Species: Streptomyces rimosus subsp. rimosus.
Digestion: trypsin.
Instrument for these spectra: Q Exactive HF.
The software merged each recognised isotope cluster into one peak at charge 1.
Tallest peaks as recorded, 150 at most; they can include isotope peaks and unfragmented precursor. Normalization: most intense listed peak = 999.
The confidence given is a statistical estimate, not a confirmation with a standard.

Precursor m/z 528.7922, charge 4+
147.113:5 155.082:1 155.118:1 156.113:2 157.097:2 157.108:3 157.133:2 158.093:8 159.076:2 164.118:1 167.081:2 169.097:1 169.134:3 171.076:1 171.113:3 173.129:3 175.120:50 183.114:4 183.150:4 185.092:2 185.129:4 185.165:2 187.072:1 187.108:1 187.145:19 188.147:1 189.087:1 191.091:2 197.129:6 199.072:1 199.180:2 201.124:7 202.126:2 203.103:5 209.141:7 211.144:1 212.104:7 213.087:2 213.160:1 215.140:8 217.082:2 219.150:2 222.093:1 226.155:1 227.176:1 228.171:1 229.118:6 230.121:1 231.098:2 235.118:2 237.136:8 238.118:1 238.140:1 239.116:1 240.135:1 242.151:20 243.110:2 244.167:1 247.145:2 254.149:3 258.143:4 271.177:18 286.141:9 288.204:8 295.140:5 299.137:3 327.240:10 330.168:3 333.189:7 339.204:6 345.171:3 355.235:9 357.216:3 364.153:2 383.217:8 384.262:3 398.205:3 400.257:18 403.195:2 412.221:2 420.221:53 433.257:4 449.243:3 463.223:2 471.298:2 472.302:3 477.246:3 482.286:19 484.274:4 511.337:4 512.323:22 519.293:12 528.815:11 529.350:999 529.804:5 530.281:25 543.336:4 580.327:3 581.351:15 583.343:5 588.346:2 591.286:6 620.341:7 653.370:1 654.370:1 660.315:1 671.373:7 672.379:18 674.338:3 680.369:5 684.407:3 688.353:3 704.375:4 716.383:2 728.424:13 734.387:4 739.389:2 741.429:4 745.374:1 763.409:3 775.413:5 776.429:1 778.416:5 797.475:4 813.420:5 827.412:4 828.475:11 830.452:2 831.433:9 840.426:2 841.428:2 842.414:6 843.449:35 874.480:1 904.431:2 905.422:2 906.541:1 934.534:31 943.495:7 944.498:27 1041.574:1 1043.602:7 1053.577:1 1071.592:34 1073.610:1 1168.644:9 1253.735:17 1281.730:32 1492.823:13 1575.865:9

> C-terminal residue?
Arginine, symbol R.

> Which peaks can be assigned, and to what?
{"420.221": "y4+", "175.120": "y1+", "1071.592": "b9+", "1281.730": "b11+", "934.534": "b8+", "1253.735": "a11+", "1492.823": "b13+", "519.293": "y5+", "831.433": "y8+", "1168.644": "b10+", "1575.865": "b14-H2O+", "158.093": "y1-NH3+", "237.136": "b2-NH3+", "333.189": "y3+", "1043.602": "a9+", "620.341": "y6+", "583.343": "b5+", "813.420": "y8-H2O+", "734.387": "y7+", "484.274": "b4+", "797.475": "b7+", "157.108": "y1-H2O+", "412.221": "internal-PNTV", "403.195": "y4-NH3+", "1053.577": "b9-H2O+", "906.541": "a8+", "1041.574": "y10+", "238.140": "b2-NH3+ iso1"}

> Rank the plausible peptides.
RPVMVITHHPLPNTVSGTR (secure, 99%)